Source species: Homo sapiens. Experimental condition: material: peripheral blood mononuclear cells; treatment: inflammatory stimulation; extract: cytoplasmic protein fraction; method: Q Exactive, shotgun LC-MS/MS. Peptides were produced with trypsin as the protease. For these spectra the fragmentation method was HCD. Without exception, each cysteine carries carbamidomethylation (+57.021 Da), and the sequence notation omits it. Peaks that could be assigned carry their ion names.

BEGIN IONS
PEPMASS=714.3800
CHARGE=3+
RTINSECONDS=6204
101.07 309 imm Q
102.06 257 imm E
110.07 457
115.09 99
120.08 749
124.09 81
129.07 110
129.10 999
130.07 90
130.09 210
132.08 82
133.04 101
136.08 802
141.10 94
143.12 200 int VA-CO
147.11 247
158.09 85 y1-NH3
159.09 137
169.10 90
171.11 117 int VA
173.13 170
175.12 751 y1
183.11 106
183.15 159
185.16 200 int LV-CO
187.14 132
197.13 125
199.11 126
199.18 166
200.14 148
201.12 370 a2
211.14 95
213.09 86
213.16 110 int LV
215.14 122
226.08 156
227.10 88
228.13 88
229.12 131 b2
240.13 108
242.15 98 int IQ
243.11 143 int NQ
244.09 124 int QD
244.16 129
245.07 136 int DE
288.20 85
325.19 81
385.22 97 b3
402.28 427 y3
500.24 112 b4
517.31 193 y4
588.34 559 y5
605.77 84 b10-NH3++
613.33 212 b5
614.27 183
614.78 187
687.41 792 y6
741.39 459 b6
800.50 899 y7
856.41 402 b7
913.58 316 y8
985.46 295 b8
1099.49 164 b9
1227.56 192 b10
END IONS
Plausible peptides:
1. DIRDIQDENQLLVADVKR with an M+1 precursor (65%)
2. DIRDIQDENQ(+0.98)LLVADVKR (20%)
Measured neutral mass: 2140.118 Da (M+1 peak)